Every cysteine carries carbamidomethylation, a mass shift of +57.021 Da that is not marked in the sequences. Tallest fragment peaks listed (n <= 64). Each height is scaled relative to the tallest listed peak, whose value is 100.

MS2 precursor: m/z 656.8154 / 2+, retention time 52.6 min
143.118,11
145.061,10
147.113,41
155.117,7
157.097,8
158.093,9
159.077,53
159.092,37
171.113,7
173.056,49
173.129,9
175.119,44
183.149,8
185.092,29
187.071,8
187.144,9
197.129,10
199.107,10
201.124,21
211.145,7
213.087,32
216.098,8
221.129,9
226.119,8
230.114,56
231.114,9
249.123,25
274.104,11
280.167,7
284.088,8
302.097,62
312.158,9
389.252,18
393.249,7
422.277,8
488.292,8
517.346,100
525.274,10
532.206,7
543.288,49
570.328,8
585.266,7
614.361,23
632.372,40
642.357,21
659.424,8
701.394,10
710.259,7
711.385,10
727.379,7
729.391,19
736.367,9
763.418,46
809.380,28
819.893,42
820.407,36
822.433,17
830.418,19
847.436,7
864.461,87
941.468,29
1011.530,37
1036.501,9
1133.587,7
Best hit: DGEFTMDLRTK
Est. probability: 0.99
Elemental formula: C55H89N15O20S | Precursor error: +2.5 ppm | Cleavages seen: 7 of 10 | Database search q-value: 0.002 | Neutral mass: 1311.616 Da | Cleavage: one end was not made by the enzyme | Order taken from the database: D1-G2, L8-T10
Marked peaks: a2 145.061; y1 147.113; b2 173.056; a3 274.104; b3-H2O 284.088; b3 302.097; y4 517.346; b5-H2O 532.206; y5-H2O 614.361; y5 632.372; y6 763.418; y7-NH3 847.436; y7 864.461; y8 1011.530

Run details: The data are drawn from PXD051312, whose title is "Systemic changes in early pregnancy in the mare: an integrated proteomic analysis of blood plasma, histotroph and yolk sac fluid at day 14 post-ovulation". Organism(s): Equus caballus. The study examines systemic proteome changes in early equine pregnancy by comparing blood plasma from pregnant and non-pregnant Thoroughbred mares at day 14 after ovulation. Plasma results were aligned with proteomes of uterine fluid (histotroph) and conceptus yolk sac fluid from 14-day pregnant mares. Cleaved with trypsin. The method of fragmentation was HCD.